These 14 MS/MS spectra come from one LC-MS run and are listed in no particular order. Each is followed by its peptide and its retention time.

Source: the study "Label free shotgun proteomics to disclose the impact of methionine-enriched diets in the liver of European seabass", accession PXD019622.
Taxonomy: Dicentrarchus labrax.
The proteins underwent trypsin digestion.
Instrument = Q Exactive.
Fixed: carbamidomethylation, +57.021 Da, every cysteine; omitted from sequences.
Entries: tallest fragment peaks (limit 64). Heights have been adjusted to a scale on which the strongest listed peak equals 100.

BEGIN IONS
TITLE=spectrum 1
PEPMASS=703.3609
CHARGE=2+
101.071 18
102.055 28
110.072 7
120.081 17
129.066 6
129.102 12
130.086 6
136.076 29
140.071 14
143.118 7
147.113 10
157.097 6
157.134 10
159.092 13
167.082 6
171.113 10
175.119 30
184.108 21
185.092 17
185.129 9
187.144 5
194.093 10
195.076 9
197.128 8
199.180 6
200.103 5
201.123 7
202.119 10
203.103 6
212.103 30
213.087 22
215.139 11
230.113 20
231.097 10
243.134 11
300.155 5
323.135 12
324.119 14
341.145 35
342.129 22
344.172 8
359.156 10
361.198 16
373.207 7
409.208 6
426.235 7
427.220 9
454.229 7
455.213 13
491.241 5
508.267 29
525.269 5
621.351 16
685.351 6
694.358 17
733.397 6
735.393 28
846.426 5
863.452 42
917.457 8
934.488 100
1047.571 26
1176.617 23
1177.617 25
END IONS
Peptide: QTEIAQNIFWR, high, 90%
Annotation: 101.071: a1, 102.055: Imm-E, 120.081: Imm-F, 157.134: IA-CO internal, 159.092: Imm-W, 175.119: y1, 185.129: IA internal, 200.103: AQ internal, 202.119: a2, 203.103: TE-CO internal, 212.103: b2-H2O, 213.087: b2-NH3, 215.139: EI-CO internal, 230.113: b2, 231.097: TE internal, 243.134: EI internal, 341.145: b3-H2O, 342.129: b3-NH3, 344.172: y2-NH3, 359.156: b3, 361.198: y2, 454.229: b4-H2O, 455.213: b4-NH3, 491.241: y3-NH3, 508.267: y3, 525.269: b5-H2O, 621.351: y4, 694.358: parent-H2O²⁺, 735.393: y5, 846.426: y6-NH3, 863.452: y6, 917.457: y7-NH3, 934.488: y7, 1047.571: y8, 1176.617: y9, 1177.617: y9+i
RT (min): 98.2

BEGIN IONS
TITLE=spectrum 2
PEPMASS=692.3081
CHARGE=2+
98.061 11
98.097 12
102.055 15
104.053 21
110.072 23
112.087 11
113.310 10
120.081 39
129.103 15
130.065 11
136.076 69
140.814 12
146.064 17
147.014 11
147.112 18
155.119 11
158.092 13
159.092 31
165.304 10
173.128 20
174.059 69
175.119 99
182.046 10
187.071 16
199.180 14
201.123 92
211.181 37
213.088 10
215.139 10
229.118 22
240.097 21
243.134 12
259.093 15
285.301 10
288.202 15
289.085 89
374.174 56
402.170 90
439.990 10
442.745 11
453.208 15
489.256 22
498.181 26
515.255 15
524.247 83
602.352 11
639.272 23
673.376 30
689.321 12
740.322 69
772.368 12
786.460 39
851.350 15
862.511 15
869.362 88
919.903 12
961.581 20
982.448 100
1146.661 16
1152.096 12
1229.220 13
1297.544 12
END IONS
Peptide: (ac)-MDILETDAYDR, very high, 99%
Annotation: 102.055: Imm-E, 104.053: Imm-M, 112.087: Imm-R-NH3, 136.076: Imm-Y, 146.064: a1, 158.092: y1-NH3, 174.059: b1, 175.119: y1, 187.071: DA internal, 201.123: DI-CO internal, 215.139: LE-CO internal, 229.118: DI internal, 243.134: LE internal, 289.085: b2, 374.174: a3, 402.170: b3, 453.208: y3, 515.255: b4, 524.247: y4, 639.272: y5, 740.322: y6, 851.350: y7-H2O, 869.362: y7, 982.448: y8
RT (min): 139.1

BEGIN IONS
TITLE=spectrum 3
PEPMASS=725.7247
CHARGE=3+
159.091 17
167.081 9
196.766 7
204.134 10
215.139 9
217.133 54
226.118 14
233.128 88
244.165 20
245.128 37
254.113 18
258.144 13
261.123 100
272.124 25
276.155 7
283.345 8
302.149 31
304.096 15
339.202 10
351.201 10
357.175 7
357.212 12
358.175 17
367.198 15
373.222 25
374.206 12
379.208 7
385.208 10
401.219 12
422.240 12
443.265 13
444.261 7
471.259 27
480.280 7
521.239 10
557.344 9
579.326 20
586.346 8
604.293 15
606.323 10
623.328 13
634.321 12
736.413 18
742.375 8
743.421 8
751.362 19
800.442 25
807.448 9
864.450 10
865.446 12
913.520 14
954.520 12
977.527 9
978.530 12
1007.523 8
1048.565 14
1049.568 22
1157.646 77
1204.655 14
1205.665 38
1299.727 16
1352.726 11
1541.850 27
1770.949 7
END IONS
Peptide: YPPYIPSSIPFLGHAIAFGK, very high, 99%
Annotation: 204.134: y2, 233.128: a2, 254.113: PSS-H2O internal, 261.123: b2, 272.124: PSS internal, 351.201: y3, 358.175: b3, 374.206: PYI internal, 379.208: LGHA internal, 385.208: IPSS internal, 422.240: y4, 471.259: PPYI internal, 521.239: b4, 579.326: y11²⁺, 623.328: PFLGHA internal, 634.321: b5, 743.421: y7, 800.442: y8, 913.520: y9, 977.527: b18-H2O²⁺, 1157.646: y11, 1541.850: y15
RT (min): 139.8

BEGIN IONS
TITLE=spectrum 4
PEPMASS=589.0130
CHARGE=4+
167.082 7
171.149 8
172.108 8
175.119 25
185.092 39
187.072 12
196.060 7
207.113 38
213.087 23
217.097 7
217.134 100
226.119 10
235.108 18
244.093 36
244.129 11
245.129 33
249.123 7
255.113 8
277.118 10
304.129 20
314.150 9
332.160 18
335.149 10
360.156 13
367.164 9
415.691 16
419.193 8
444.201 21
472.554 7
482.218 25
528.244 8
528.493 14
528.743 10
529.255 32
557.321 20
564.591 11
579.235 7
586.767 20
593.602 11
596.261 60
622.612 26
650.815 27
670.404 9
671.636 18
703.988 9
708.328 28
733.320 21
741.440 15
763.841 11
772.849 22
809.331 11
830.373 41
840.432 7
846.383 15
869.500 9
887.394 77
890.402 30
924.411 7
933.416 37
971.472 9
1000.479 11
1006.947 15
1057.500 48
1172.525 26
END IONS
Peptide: GADPFSSFEDKDGLGPHNFCR, very high, 99%
Annotation: 175.119: y1, 185.092: DP-CO internal, 187.072: AD internal, 207.113: FS-CO internal, 213.087: DP internal, 217.097: FS-H2O internal, 217.134: PF-CO internal, 235.108: FS internal, 244.093: b3, 244.129: DK internal, 245.129: PF internal, 249.123: FE-CO internal, 277.118: FE internal, 314.150: PFS-H2O internal, 332.160: PFS internal, 335.149: y2, 360.156: DPF internal, 367.164: y5²⁺, 415.691: y6²⁺, 419.193: PFSS internal, 444.201: y7²⁺, 472.554: y12³⁺, 482.218: y3, 528.244: y18⁴⁺, 528.493: y18⁴⁺+i, 528.743: y18⁴⁺+2i, 529.255: y9²⁺, 564.591: y14³⁺, 579.235: y4-NH3, 586.767: y10²⁺, 593.602: y15³⁺, 596.261: y4, 622.612: y16³⁺, 650.815: y11²⁺, 671.636: y17³⁺, 703.988: y18³⁺, 708.328: y12²⁺, 733.320: y5, 763.841: y13-H2O²⁺, 772.849: y13²⁺, 830.373: y6, 846.383: y14²⁺, 887.394: y7, 924.411: y16-H2O²⁺, 933.416: y16²⁺, 1000.479: y8, 1006.947: y17²⁺, 1057.500: y9, 1172.525: y10
RT (min): 88.6

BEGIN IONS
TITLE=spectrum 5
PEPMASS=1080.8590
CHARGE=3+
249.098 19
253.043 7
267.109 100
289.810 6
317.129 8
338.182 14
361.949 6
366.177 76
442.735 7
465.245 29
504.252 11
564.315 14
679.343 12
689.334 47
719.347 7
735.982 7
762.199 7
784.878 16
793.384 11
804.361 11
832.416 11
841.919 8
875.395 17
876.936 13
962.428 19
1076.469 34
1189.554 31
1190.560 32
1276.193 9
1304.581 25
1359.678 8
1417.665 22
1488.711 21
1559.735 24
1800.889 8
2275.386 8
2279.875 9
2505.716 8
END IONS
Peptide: (ac)-SHVVVDNPHGLDQQLAALDLNSADGQGGGTGR, very high, 99%
Annotation: 249.098: b2-H2O, 267.109: b2, 338.182: a3, 366.177: b3, 465.245: b4, 504.252: y6, 564.315: b5, 679.343: b6, 689.334: y8, 784.878: b14²⁺, 793.384: b7, 804.361: y9, 832.416: b15-H2O²⁺, 875.395: y10, 876.936: b16²⁺, 962.428: y11, 1076.469: y12, 1189.554: y13, 1190.560: y13+i, 1304.581: y14, 1417.665: y15, 1488.711: y16, 1559.735: y17, 1800.889: y19
RT (min): 103.7

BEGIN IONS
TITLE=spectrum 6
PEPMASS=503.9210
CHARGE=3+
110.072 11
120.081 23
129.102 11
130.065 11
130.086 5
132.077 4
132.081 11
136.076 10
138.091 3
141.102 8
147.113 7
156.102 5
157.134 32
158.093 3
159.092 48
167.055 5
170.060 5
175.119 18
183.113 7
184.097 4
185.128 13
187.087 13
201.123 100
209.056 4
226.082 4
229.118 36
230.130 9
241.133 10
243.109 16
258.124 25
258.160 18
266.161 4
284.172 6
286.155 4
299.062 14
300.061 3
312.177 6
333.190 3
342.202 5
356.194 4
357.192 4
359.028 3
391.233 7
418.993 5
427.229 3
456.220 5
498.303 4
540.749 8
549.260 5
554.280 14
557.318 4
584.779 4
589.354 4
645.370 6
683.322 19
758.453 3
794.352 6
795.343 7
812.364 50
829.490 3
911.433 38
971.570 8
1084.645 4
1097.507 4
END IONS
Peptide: DLLAWVEENQHR, very high, 99%
Annotation: 110.072: Imm-H, 157.134: LA-CO internal, 158.093: y1-NH3, 159.092: Imm-W, 175.119: y1, 185.128: LA internal, 201.123: a2, 229.118: b2, 230.130: AW-CO internal, 243.109: NQ internal, 258.124: AW internal, 258.160: WV-CO internal, 286.155: WV internal, 312.177: y2, 342.202: b3, 357.192: AWV internal, 456.220: y7²⁺, 540.749: y8-NH3²⁺, 549.260: y8²⁺, 554.280: y4, 584.779: y9²⁺, 683.322: y5, 794.352: y6-H2O, 795.343: y6-NH3, 812.364: y6, 911.433: y7, 1097.507: y8
RT (min): 110.4

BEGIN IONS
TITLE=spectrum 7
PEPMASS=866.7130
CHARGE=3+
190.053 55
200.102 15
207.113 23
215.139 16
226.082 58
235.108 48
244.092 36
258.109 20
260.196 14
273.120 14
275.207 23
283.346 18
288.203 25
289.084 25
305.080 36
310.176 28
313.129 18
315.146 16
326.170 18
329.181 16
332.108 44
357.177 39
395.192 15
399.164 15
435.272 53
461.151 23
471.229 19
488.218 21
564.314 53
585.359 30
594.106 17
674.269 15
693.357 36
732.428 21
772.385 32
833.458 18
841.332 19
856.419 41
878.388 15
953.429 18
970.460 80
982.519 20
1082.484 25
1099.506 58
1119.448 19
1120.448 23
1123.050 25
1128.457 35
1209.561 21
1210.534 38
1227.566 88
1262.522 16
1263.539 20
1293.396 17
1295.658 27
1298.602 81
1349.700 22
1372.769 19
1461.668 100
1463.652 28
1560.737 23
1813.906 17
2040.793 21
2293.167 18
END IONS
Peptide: (ac)-M(ox)DFNGTWQVYAQENYEEFLR, very high, 99%
Annotation: 190.053: b1, 200.102: AQ internal, 207.113: YA-CO internal, 226.082: EN-H2O internal, 235.108: YA internal, 244.092: EN internal, 258.109: QE internal, 273.120: NGT internal, 288.203: y2, 305.080: b2, 315.146: WQ internal, 435.272: y3, 564.314: y4, 693.357: y5, 856.419: y6, 953.429: y7-NH3, 970.460: y7, 1082.484: y8-NH3, 1099.506: y8, 1119.448: b9-H2O, 1120.448: b9-NH3, 1209.561: y9-H2O, 1210.534: y9-NH3, 1227.566: y9, 1298.602: y10, 1461.668: y11, 1560.737: y12
RT (min): 148.9

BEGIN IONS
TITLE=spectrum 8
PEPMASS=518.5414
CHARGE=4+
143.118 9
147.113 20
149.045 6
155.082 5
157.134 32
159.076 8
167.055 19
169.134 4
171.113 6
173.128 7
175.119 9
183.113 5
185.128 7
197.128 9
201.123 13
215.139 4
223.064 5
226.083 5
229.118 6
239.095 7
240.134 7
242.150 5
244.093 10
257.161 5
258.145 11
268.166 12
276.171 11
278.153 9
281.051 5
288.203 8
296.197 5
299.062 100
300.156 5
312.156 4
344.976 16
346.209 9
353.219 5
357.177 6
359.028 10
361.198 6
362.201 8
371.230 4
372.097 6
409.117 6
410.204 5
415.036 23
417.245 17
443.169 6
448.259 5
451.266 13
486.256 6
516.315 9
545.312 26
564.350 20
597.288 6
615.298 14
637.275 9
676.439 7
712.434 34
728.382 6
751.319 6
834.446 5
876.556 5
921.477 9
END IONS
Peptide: KELDELNELFKPVVAAQK, very high, 99%
Annotation: 147.113: y1, 240.134: b2-H2O, 242.150: VAA internal, 257.161: y2-H2O, 258.145: b2, 296.197: PVV internal, 346.209: y3, 353.219: b3-H2O, 357.177: ELN internal, 371.230: b3, 417.245: y4, 486.256: b4, 516.315: y5, 597.288: b5-H2O, 615.298: b5, 712.434: y7, 728.382: b6
RT (min): 98.8

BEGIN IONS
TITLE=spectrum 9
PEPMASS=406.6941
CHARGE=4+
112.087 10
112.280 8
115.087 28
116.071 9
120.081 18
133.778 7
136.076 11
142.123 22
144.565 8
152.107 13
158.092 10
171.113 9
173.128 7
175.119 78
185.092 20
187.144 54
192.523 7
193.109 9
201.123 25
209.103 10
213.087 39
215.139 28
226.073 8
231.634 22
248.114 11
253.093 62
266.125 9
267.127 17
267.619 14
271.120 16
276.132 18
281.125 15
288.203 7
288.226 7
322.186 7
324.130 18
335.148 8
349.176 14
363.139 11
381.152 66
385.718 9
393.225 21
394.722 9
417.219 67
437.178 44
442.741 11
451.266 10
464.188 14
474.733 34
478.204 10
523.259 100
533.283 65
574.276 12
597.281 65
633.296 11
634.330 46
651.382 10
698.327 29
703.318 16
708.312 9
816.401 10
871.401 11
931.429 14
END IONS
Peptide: GAHDPTPDLEEMRR, very high, 99%
Annotation: 112.087: Imm-R-NH3, 158.092: y1-NH3, 175.119: y1, 231.634: y3²⁺, 248.114: b3-H2O, 266.125: b3, 281.125: b6-H2O²⁺, 324.130: AHD internal, 349.176: y8³⁺, 363.139: b4-H2O, 381.152: b4, 417.219: y6²⁺, 474.733: y7²⁺, 478.204: b5, 523.259: y8²⁺, 574.276: y4-NH3, 703.318: y5-NH3, 816.401: y6-NH3, 931.429: y7-NH3
RT (min): 31.9

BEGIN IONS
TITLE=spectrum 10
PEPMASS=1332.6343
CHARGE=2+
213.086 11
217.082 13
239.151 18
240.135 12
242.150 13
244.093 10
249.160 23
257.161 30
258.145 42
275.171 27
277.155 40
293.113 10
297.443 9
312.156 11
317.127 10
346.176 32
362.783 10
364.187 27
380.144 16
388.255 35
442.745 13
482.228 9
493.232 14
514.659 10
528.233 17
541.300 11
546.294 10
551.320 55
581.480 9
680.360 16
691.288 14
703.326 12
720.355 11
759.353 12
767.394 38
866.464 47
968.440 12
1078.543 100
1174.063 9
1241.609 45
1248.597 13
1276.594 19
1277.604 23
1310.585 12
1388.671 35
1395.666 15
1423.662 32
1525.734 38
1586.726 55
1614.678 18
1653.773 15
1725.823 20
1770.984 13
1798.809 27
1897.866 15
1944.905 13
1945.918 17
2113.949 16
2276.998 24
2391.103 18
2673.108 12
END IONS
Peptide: IYSLNEGYAQHFYPDVSEYLQK, very high, 99%
Annotation: 213.086: PD internal, 217.082: SE internal, 242.150: LQ internal, 244.093: NE internal, 249.160: a2, 257.161: y2-H2O, 258.145: y2-NH3, 275.171: y2, 277.155: b2, 293.113: EY internal, 312.156: PDV internal, 346.176: b3-H2O, 364.187: b3, 380.144: SEY internal, 388.255: y3, 493.232: SEYL internal, 528.233: PDVSE internal, 551.320: y4, 680.360: y5, 691.288: PDVSEY internal, 703.326: b6-NH3, 720.355: b6, 767.394: y6, 866.464: y7, 1078.543: y9, 1241.609: y10, 1248.597: a11, 1276.594: b11, 1277.604: b11+i, 1388.671: y11, 1395.666: a12, 1423.662: b12, 1525.734: y12, 1586.726: b13, 1653.773: y13, 1798.809: b15, 1897.866: b16, 1944.905: y16, 1945.918: y16+i, 2113.949: b18, 2276.998: b19
RT (min): 118.0

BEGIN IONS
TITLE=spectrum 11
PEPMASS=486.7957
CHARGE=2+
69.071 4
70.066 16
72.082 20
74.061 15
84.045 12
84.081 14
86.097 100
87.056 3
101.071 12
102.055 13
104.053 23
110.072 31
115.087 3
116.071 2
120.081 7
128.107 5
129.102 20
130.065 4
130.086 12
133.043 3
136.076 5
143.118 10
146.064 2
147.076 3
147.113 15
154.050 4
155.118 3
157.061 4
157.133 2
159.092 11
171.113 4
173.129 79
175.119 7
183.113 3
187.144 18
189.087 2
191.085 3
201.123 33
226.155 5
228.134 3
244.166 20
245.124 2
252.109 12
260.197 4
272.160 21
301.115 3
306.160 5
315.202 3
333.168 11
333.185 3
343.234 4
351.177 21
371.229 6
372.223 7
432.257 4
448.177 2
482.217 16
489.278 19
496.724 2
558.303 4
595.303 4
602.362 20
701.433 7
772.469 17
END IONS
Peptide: TVAVIGGISR, very high, 99%
Annotation: 72.082: Imm-V, 74.061: a1, 86.097: Imm-L/I, 143.118: VA-CO internal, 171.113: VA internal, 173.129: a2, 175.119: y1, 183.113: b2-H2O, 201.123: b2, 228.134: IGG internal, 244.166: a3, 245.124: y2-NH3, 272.160: b3, 343.234: a4, 371.229: b4, 432.257: y4, 489.278: y5, 602.362: y6, 701.433: y7, 772.469: y8
RT (min): 51.3

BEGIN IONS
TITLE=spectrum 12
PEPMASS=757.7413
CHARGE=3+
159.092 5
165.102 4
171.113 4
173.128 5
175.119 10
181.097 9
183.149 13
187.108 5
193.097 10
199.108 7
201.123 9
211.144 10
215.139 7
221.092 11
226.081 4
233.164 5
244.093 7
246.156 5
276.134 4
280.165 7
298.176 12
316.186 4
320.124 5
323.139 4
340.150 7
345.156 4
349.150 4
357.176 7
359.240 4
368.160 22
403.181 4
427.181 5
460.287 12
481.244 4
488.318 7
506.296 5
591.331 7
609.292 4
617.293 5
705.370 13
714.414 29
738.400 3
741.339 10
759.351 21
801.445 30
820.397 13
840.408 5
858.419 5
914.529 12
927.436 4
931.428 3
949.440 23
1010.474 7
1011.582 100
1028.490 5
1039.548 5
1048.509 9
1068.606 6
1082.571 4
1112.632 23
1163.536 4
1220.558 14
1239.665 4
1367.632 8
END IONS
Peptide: QDLSSLDVSTLTPLSPEIISR, very high, 99%
Annotation: 171.113: TP-CO internal, 173.128: LS-CO internal, 175.119: y1, 181.097: TP-H2O internal, 183.149: PL-CO internal, 187.108: VS internal, 199.108: TP internal, 201.123: LS internal, 211.144: PL internal, 215.139: TL internal, 226.081: b2-H2O, 244.093: b2, 280.165: PLS-H2O internal, 298.176: PLS internal, 316.186: TLT internal, 340.150: b3-NH3, 357.176: b3, 403.181: DLSS internal, 427.181: b4-NH3, 488.318: y4, 506.296: y9²⁺, 714.414: y6, 741.339: b7-H2O, 759.351: b7, 801.445: y7, 840.408: b8-H2O, 858.419: b8, 914.529: y8, 927.436: b9-H2O, 1011.582: y9, 1028.490: b10-H2O, 1112.632: y10
RT (min): 140.0

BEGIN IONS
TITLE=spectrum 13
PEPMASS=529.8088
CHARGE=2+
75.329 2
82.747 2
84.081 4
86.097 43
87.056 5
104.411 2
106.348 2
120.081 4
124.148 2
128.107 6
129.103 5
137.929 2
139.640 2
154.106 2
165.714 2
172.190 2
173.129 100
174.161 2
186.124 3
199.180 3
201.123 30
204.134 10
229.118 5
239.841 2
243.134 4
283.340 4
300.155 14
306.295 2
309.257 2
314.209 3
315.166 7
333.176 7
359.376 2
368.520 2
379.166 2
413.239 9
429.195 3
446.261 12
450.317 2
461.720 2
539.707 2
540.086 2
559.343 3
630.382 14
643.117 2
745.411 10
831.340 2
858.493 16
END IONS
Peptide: SILDALLEGK, very high, 99%
Annotation: 84.081: Imm-K-NH3, 86.097: Imm-L/I, 129.103: y1-H2O, 173.129: a2, 186.124: y2-H2O, 201.123: b2, 204.134: y2, 229.118: LD internal, 243.134: LE internal, 300.155: LDA internal, 314.209: b3, 315.166: y3-H2O, 333.176: y3, 413.239: ILDA internal, 446.261: y4, 559.343: y5, 630.382: y6, 745.411: y7, 858.493: y8
RT (min): 134.0

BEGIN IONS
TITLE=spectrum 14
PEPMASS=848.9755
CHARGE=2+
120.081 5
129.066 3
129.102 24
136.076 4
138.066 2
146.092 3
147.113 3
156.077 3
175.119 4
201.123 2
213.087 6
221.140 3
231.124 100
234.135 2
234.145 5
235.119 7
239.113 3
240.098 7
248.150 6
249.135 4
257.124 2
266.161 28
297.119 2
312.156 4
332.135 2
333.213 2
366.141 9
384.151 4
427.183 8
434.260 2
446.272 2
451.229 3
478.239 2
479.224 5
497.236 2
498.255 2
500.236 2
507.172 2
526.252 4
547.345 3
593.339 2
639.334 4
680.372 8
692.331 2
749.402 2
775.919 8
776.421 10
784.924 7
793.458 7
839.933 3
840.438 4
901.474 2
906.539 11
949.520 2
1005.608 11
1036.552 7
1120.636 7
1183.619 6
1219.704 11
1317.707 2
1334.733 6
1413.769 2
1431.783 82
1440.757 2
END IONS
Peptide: KHPDVDVLISFASLR, very high, 99%
Annotation: 120.081: Imm-F, 175.119: y1, 201.123: IS internal, 213.087: PD internal, 235.119: HP internal, 248.150: b2-H2O, 249.135: b2-NH3, 266.161: b2, 312.156: PDV internal, 427.183: PDVD internal, 446.272: y4, 478.239: b4, 526.252: PDVDV internal, 593.339: y5, 639.334: PDVDVL internal, 680.372: y6, 692.331: b6, 775.919: y14-H2O²⁺, 776.421: y14-H2O²⁺+i, 784.924: y14²⁺, 793.458: y7, 906.539: y8, 1005.608: y9, 1120.636: y10, 1219.704: y11, 1317.707: y12-NH3, 1334.733: y12, 1413.769: y13-H2O, 1431.783: y13
RT (min): 102.8